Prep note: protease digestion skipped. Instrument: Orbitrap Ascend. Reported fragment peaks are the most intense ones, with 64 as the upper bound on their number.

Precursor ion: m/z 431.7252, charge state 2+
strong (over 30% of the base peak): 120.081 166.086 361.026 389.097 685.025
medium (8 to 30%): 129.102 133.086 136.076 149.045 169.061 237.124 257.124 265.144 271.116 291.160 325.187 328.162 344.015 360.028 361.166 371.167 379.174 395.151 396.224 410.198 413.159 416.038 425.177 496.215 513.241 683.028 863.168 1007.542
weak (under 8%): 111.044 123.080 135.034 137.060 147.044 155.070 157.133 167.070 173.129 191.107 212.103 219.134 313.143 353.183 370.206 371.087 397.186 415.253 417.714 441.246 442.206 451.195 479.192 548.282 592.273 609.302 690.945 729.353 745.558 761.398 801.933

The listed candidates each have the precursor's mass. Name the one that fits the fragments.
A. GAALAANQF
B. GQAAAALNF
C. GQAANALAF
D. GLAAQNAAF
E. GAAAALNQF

C, i.e. GQAANALAF.

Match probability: 99%
Fragment matches: [(120.081, "imm F"), (166.086, "y1+"), (169.061, "b2-NH3+"), (237.124, "y2+"), (257.124, "b3+"), (328.162, "b4+"), (370.206, "int ANAL"), (425.177, "b5-NH3+"), (442.206, "b5+"), (496.215, "b6-NH3+"), (513.241, "b6+"), (609.302, "b7-NH3+")]